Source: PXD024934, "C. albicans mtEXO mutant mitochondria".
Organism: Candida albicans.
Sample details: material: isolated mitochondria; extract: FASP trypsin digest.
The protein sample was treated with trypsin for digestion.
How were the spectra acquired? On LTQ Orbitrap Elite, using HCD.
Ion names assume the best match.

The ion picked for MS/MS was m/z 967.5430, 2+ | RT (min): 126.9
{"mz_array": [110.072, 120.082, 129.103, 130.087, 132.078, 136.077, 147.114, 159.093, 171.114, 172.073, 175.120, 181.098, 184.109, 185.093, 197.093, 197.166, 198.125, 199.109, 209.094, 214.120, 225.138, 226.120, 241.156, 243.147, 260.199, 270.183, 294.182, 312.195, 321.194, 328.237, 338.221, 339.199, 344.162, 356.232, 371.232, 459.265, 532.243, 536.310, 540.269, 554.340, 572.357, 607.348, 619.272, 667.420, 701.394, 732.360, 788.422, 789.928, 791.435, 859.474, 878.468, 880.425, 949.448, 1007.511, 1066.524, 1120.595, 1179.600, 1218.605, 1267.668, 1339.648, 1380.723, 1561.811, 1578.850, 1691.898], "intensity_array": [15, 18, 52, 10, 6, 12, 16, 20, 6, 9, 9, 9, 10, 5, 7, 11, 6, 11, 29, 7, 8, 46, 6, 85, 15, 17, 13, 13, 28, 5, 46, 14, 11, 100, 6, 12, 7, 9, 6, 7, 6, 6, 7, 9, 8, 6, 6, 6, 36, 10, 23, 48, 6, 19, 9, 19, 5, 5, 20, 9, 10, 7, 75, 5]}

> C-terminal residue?
The residue is lysine (K).

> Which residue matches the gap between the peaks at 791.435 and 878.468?
Spacing 87.033 -> serine (S), residue mass 87.032.

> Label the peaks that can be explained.
147.114 is y1; 260.199 is y2; 536.310 is y4; 607.348 is y5; 791.435 is y7; 878.468 is y8; 1007.511 is y9; 1120.595 is y10; 1267.668 is y11; 1578.850 is y14; 789.928 is y14++; 243.147 is b2; 356.232 is b3; 667.420 is b6; 129.103 is y1-H2O; 130.087 is y1-NH3; 371.232 is y3-H2O; 225.138 is b2-H2O; 226.120 is b2-NH3; 338.221 is b3-H2O; 328.237 is a3; 171.114 is int PT-CO; 181.098 is int PT-H2O; 185.093 is int SP; 199.109 is int PT; 294.182 is int LPT-H2O; 312.195 is int LPT; 459.265 is int PTLF; 532.243 is int PSAFE; 701.394 is int PTLFIE; 120.082 is imm F

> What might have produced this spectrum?
NKLPTLFIESPSAFEIK
Est. probability: 99%
Alternatives: none

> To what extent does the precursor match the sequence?
Theoretical m/z = 967.5353, thus error = +7.9 ppm.

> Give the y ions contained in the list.
y1, y2, y4, y5, y7, y8, y9, y10, y11 and y14.

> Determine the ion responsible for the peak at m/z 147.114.
The peak at m/z 147.114 is the ion y1, which here means the last residue (K), charge 1+.